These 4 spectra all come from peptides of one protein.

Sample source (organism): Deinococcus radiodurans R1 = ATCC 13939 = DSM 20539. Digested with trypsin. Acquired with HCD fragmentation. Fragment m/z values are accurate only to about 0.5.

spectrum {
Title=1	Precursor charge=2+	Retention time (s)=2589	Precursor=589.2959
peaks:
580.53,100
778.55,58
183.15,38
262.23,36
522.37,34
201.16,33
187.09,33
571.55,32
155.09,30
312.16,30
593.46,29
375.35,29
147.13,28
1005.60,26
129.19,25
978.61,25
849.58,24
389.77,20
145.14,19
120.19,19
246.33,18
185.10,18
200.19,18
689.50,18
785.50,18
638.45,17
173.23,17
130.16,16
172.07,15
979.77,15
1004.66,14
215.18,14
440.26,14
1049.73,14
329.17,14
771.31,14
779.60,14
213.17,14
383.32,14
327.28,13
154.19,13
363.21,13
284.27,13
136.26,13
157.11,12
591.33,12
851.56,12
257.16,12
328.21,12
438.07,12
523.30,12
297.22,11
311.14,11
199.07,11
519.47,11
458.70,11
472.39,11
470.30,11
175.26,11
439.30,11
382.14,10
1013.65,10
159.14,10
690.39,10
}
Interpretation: QAEAGQAFLDK
Match confidence: 0.99
Peaks accounted for: 120.19 is imm. F, 129.19 is y1-H2O, 147.13 is y1, 183.15 is b2-NH3, 200.19 is b2, 262.23 is y2, 312.16 is b3-NH3, 329.17 is b3, 375.35 is y3, 383.32 is b4-NH3, 389.77 is y7++, 440.26 is b5-NH3, 522.37 is y4, 523.30 is y4 iso1, 580.53 is p-H2O++, 593.46 is y5, 638.45 is b7-H2O, 778.55 is y7, 779.60 is y7 iso1, 785.50 is b8-H2O, 849.58 is y8, 978.61 is y9, 979.77 is y9 iso1, 1013.65 is b10-H2O, 1049.73 is y10

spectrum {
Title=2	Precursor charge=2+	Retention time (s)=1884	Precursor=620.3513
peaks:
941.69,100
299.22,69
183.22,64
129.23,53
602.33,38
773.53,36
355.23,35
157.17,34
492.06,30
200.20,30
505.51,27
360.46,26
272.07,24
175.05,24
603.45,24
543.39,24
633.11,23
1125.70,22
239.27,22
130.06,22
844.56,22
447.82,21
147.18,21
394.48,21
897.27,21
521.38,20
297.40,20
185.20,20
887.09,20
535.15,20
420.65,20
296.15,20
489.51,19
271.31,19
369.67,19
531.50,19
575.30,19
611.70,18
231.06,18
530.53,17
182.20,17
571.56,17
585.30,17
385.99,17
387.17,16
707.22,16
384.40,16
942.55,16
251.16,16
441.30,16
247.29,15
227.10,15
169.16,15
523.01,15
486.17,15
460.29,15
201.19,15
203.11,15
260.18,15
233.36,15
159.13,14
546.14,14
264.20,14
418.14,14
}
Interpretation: KAVPAPTDAELK
Match confidence: 0.99
Peaks accounted for: 129.23 is y1-H2O, 147.18 is y1, 182.20 is b2-H2O, 183.22 is b2-NH3, 200.20 is b2, 260.18 is y2, 271.31 is a3, 299.22 is b3, 460.29 is y4, 575.30 is y5, 611.70 is p-H2O++, 773.53 is y7, 844.56 is y8, 941.69 is y9, 942.55 is y9 iso1

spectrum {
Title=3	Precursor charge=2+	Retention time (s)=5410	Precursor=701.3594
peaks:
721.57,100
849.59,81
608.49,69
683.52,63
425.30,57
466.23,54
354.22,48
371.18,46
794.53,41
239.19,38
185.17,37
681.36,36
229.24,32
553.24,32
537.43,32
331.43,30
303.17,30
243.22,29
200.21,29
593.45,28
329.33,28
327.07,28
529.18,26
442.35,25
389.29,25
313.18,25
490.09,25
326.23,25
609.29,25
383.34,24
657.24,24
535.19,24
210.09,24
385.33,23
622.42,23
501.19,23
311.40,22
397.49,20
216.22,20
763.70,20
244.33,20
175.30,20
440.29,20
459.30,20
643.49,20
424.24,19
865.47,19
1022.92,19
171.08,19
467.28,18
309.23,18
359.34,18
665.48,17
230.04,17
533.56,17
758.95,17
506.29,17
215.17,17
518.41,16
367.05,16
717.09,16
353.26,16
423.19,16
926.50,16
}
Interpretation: [Gln->pyro-Glu]-QEIAQQLAAYGAR
Match confidence: 0.99
Peaks accounted for: 175.30 is y1, 303.17 is y3, 326.23 is a3, 354.22 is b3, 425.30 is b4, 466.23 is y4, 467.28 is y4 iso1, 537.43 is y5, 553.24 is b5, 608.49 is y6, 609.29 is y6 iso1, 681.36 is b6, 721.57 is y7, 794.53 is b7, 849.59 is y8, 865.47 is b8

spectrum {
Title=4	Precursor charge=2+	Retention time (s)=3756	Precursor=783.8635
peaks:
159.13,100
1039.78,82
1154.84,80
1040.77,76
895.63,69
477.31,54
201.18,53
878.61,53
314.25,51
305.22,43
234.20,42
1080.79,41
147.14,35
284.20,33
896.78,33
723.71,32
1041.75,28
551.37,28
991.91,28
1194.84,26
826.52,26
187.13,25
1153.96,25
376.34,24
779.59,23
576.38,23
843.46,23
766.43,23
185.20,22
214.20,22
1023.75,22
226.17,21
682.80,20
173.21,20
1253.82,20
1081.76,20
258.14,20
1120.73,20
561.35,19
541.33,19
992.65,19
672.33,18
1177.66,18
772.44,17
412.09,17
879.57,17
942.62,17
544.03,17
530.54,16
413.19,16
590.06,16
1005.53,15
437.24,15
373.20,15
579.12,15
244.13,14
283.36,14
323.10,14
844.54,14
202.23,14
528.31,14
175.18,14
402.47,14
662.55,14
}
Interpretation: ADWNGQGDFVTAASK
Match confidence: 0.99
Peaks accounted for: 147.14 is y1, 187.13 is b2, 234.20 is y2, 305.22 is y3, 373.20 is b3, 376.34 is y4, 477.31 is y5, 576.38 is y6, 672.33 is b6, 723.71 is y7, 826.52 is b8-H2O, 895.63 is y9, 896.78 is y9 iso1, 1005.53 is y10-H2O, 1023.75 is y10, 1080.79 is y11, 1081.76 is y11 iso1, 1177.66 is y12-NH3, 1194.84 is y12

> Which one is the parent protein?
peptidylprolyl isomerase (DR_0071, Q9RY79).

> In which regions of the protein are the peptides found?
KAVPAPTDAELK (181-192), QEIAQQLAAYGAR (430-442), ADWNGQGDFVTAASK (486-500), QAEAGQAFLDK (584-594).

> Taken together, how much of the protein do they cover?
8% (51 of 677 residues).